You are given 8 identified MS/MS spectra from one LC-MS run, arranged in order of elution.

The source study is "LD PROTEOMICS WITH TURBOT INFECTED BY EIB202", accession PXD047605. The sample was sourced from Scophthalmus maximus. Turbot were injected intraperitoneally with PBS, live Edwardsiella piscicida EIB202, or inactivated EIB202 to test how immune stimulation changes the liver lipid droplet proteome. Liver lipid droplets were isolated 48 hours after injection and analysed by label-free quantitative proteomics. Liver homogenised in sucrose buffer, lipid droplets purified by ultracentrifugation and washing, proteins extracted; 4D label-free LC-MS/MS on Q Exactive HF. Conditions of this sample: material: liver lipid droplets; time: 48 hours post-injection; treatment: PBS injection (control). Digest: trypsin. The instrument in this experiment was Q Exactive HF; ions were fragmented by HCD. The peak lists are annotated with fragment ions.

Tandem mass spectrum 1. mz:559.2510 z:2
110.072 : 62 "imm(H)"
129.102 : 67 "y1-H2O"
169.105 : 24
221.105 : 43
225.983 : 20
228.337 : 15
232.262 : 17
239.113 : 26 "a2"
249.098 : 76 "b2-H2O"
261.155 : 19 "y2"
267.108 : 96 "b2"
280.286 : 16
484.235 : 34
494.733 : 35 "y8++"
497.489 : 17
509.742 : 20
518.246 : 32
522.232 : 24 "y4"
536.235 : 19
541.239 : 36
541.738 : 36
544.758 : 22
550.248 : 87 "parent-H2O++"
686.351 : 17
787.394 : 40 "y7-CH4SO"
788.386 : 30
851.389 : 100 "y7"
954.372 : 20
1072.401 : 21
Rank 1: EHTDINM(ox)NK
Confidence: confident
Theoretical neutral mass: 1116.4870 Da
Observed mass: 1116.487 Da

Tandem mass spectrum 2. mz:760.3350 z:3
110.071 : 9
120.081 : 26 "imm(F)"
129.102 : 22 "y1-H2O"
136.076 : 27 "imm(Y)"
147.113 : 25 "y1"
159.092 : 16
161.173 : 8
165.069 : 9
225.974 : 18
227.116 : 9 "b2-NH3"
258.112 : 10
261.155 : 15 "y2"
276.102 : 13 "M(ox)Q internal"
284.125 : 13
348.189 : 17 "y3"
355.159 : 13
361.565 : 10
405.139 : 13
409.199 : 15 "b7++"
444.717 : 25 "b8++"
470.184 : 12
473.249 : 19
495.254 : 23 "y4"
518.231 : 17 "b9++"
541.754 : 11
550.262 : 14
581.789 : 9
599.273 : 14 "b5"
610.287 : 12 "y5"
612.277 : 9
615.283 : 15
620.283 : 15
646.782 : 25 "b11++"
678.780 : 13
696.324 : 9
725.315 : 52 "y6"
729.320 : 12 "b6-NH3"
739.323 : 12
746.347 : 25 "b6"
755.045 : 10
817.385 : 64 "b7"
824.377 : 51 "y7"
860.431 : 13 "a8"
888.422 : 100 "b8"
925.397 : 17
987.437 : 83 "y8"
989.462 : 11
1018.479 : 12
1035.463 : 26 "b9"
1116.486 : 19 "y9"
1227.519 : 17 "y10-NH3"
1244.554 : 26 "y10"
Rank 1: SRPEEFAAM(ox)QEYVDDFSNK
Confidence: confident
Theoretical neutral mass: 2277.9848 Da
Observed mass: 2277.983 Da

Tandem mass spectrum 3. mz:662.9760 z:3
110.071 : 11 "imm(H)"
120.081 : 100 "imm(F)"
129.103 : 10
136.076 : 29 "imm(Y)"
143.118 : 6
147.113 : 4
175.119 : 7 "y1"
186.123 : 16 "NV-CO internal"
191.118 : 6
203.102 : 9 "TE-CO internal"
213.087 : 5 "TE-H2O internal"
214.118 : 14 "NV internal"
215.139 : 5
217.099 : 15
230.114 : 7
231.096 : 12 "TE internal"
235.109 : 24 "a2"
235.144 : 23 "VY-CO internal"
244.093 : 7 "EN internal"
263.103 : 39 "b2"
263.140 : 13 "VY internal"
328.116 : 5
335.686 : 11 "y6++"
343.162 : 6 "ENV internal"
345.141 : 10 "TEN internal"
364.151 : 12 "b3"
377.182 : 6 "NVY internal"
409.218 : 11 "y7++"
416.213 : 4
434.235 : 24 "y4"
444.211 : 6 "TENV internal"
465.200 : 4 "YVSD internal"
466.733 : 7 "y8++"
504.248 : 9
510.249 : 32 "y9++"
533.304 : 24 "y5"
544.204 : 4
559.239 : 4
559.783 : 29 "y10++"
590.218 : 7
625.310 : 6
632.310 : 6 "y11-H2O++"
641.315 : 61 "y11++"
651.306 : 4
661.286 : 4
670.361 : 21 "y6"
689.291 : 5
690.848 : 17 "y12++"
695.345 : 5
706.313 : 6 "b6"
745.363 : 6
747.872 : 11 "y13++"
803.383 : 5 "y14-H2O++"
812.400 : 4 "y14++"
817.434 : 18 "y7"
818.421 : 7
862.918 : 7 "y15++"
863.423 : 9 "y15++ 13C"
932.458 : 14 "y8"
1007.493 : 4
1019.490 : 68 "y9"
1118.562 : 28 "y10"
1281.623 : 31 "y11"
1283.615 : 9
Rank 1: FDTENVYVSDFHVSATR
Confidence: confident
Theoretical neutral mass: 1985.9119 Da
Observed mass: 1985.906 Da

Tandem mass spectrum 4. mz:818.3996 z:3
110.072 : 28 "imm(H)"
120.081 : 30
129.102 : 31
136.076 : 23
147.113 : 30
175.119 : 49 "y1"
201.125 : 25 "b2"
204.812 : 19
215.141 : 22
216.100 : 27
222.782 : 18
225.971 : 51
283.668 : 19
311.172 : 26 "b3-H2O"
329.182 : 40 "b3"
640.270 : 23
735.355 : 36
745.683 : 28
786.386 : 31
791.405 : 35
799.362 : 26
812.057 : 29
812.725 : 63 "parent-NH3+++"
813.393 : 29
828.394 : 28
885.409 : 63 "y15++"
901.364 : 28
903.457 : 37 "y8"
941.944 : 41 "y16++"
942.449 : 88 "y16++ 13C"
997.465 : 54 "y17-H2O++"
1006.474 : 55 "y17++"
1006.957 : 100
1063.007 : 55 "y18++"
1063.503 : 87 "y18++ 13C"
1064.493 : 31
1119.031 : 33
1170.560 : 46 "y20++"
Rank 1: ISQLELDLDEEHQSGDQLIDR
Confidence: fairly confident
Theoretical neutral mass: 2452.1718 Da
Observed mass: 2452.177 Da

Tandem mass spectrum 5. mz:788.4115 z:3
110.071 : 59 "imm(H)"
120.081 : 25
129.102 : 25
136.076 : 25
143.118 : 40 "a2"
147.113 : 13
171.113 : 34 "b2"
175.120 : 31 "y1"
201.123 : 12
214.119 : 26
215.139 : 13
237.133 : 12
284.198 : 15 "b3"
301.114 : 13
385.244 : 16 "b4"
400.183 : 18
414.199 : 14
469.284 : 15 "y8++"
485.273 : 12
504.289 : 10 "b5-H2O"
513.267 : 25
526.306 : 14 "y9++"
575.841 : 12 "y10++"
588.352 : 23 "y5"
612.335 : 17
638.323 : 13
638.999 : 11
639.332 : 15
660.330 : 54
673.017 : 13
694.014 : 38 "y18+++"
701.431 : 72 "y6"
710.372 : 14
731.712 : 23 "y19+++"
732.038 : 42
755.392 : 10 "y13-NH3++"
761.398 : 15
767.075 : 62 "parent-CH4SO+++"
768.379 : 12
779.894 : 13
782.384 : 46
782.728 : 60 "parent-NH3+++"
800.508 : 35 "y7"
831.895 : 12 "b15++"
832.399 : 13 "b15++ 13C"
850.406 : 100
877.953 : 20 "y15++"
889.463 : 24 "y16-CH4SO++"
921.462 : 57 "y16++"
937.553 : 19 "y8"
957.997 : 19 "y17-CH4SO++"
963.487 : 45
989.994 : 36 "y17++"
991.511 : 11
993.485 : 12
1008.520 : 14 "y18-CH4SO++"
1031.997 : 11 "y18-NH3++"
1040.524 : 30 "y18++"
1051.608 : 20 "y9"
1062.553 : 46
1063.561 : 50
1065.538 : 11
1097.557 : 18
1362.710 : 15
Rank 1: AVLTHSDLNM(ox)DVNHVITQALR
Confidence: confident
Theoretical neutral mass: 2362.2063 Da
Observed mass: 2362.213 Da

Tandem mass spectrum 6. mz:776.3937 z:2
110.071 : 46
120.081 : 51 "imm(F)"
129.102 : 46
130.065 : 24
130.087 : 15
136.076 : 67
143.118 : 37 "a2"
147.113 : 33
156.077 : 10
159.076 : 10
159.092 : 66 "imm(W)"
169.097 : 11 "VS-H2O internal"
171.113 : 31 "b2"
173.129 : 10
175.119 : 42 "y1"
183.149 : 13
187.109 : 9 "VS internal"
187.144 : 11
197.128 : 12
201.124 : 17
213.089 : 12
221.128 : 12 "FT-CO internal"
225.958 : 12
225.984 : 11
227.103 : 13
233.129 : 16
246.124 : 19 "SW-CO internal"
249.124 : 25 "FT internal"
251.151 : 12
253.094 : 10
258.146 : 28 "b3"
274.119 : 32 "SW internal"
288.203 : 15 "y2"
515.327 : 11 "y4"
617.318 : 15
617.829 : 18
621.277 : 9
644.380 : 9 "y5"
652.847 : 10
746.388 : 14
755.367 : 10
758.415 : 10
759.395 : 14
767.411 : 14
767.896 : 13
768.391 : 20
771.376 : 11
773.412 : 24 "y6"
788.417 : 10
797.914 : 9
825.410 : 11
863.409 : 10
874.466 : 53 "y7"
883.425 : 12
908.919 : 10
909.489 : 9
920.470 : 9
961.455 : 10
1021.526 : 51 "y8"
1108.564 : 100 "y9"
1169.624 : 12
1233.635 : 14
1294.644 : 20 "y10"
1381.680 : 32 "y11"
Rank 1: AVSWSFTEENIIR
Confidence: confident
Theoretical neutral mass: 1550.7729 Da
Observed mass: 1550.773 Da

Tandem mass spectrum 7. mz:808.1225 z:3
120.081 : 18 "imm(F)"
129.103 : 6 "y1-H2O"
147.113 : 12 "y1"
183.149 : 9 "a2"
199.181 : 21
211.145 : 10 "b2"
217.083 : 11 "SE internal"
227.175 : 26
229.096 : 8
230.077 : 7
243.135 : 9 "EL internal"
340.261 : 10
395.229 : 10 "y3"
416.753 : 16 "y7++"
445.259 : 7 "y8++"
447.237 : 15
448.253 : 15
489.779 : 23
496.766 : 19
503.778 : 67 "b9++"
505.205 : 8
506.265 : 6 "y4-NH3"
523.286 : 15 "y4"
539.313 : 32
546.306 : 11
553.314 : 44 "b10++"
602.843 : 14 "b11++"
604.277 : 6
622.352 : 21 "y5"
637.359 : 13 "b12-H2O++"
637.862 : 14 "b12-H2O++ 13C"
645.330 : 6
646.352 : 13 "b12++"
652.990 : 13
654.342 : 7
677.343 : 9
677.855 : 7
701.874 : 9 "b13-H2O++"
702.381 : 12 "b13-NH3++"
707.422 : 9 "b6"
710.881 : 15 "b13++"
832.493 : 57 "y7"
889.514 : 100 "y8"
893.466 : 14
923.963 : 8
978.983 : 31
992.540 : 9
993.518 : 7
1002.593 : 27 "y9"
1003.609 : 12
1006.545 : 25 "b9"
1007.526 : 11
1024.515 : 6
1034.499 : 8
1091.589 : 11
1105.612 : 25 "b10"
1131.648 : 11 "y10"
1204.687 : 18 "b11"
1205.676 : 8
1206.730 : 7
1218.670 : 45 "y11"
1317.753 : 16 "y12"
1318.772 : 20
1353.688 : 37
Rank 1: IPFIHVGNQVVSELGPIVQFTK
Confidence: confident
Theoretical neutral mass: 2421.3420 Da
Observed mass: 2421.346 Da

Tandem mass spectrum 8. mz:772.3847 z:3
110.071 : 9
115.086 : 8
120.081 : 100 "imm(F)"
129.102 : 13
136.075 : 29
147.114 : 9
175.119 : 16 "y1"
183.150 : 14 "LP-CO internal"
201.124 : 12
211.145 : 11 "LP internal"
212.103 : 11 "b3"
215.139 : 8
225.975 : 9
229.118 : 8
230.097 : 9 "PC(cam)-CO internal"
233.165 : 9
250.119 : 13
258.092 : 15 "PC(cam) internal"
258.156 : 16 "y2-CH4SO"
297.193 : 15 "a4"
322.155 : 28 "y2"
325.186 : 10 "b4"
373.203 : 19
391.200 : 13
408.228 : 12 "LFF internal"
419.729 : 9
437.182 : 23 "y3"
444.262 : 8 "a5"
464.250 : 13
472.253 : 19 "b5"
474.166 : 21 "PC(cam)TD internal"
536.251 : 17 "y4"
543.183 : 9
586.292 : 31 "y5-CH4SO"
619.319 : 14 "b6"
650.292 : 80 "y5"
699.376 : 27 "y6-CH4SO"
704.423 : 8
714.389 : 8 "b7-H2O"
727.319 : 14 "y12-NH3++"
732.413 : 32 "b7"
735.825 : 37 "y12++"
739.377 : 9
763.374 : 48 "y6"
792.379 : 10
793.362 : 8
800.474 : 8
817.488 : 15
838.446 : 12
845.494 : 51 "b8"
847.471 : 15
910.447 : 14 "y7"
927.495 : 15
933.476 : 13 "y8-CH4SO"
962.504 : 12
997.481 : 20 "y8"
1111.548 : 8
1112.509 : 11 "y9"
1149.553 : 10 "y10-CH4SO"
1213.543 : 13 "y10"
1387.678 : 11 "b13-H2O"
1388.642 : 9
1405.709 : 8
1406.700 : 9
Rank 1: GPGLFFILPC(cam)TDSFINVDM(ox)R
Confidence: fairly confident
Theoretical neutral mass: 2314.1126 Da
Observed mass: 2314.132 Da